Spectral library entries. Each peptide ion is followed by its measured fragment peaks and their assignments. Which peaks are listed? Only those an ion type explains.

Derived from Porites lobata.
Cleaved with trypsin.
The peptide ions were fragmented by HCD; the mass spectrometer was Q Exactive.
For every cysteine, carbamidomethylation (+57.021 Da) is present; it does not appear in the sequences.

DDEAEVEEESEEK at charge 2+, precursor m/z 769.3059
129.102	9	y1-H2O
130.087	6	y1-NH3
147.113	11	y1
173.092	6	internal EA-CO
183.076	11	internal EA-H2O
201.087	39	internal EA
203.066	34	a2
213.050	8	b2-H2O
217.082	5	internal ES
229.118	10	internal EV
231.061	100	b2
245.077	15	internal DE
258.144	13	y2-H2O
259.092	10	internal EE
276.155	17	y2
300.155	5	internal AEV
312.119	9	internal EAE-H2O
316.114	12	internal DEA
330.129	10	internal EAE
332.109	9	a3
342.093	16	b3-H2O
360.104	77	b3
387.187	7	y3-H2O
388.134	5	internal EEE
405.199	9	y3
413.129	12	b4-H2O
431.141	37	b4
492.230	35	y4
542.172	10	b5-H2O
560.183	27	b5
603.260	5	y5-H2O
621.272	21	y5
659.252	6	b6
732.305	8	y6-H2O
750.315	42	y6
861.347	20	y7-H2O
879.357	80	y7
960.415	5	y8-H2O
978.425	88	y8
1089.455	16	y9-H2O
1107.468	58	y9
1178.505	36	y10
P(correct): 0.99

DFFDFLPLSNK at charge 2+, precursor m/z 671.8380
120.081	61	F immonium
129.102	7	y1-H2O
130.086	2	y1-NH3
147.113	5	y1
183.149	5	internal LP-CO
201.124	2	internal LS
211.144	6	internal LP
235.108	100	a2
244.129	1	y2-NH3
261.156	7	y2
263.103	49	b2
267.149	3	internal FF-CO
280.165	2	internal PLS-H2O
295.143	2	internal FF
298.176	4	internal PLS
330.177	2	y3-H2O
331.164	3	y3-NH3
348.188	14	y3
376.187	3	internal DFL
382.176	1	a3
392.160	1	b3-H2O
410.171	13	b3
412.220	4	internal PLSN
461.272	3	y4
507.187	2	b4-H2O
523.254	1	internal FDFL
525.198	7	b4
540.314	5	y5-H2O
541.297	6	y5-NH3
558.324	64	y5
653.401	2	y6-H2O
818.476	14	y7
933.503	19	y8
1080.573	14	y9
P(correct): 0.99

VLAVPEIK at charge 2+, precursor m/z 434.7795
70.066	24	P immonium
72.081	100	V immonium
84.045	3	E-H2O immonium
84.081	4	K-NH3 immonium
86.097	82	L/I immonium
102.055	1	E immonium
129.102	8	y1-H2O
130.086	3	y1-NH3
143.118	4	internal AV-CO
147.113	9	y1
157.134	4	internal LA-CO
171.113	4	internal AV
185.128	6	internal LA
185.165	96	a2
197.128	1	internal VP
199.108	2	internal PE-CO
213.160	35	b2
227.103	19	internal PE
242.186	1	y2-H2O
260.197	22	y2
284.197	10	b3
340.186	13	internal PEI
397.208	2	internal AVPE
486.292	59	y4
585.360	7	y5
656.397	26	y6
769.479	3	y7
P(correct): 0.99